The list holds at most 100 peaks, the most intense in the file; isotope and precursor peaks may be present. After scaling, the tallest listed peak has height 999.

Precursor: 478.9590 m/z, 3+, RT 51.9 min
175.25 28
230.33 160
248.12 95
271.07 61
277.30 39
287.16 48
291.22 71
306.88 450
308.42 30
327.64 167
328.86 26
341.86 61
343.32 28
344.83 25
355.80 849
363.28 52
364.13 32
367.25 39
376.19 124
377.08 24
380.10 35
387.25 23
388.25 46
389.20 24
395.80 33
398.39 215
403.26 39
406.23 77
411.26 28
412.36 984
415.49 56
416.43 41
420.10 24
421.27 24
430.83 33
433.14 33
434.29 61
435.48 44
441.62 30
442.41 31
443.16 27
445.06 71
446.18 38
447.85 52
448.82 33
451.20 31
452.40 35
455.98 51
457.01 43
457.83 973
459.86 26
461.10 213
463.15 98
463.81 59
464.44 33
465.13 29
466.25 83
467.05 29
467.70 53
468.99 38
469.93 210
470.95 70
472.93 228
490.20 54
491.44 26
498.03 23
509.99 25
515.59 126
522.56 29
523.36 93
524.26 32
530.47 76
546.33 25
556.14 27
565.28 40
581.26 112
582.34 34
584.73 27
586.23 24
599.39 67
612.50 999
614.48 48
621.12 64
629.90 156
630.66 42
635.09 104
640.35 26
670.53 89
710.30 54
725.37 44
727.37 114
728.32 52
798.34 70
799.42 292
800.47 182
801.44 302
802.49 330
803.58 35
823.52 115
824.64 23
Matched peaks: 612.50 [y5]; 412.36 [b5(2+)]; 355.80 [b4(2+)]; 306.88 [y5(2+)]; 461.10 [b6(2+)]; 515.59 [y4]; 823.52 [b5]; 581.26 [b3]; 582.34 [b3+i]; 343.32 [b1]; 824.64 [b5+i]
Plausible peptides:
  [TMT6plex]-LTHELPGIK[Acetyl]R, probability 0.98
Modifications: a TMT 6/10/11-plex tag on the N-terminus and acetylation on K9 | Molecular formula: C62[13C]4H112N17[15N]O17 | Precursor error: -0.4 ppm | Explained intensity: 36% | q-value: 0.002 | Protein match: Deoxynucleotidyltransferase terminal-interacting protein 1 (DNTTIP1, Q9H147) | Residues: 139-148 | Species: Homo sapiens | Measured neutral mass: 1433.855 Da | Stretches of unproven order: T2-H3, G7-R10

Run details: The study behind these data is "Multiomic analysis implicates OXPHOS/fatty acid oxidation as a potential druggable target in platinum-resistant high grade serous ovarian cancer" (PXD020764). Sample from Homo sapiens. The sample: material: cells; health: high grade serous ovarian cancer; extract: acetyl-lysine peptide enrichment (acetylome); multiplexed conditions: cell line pairs (platinum-sensitive and resistant), carboplatin 8 h, 24 h or vehicle, plus bridge channel. The enzyme used for digestion was trypsin. Acquired on Orbitrap Fusion with CID. Fragment m/z values are accurate only to about 0.5.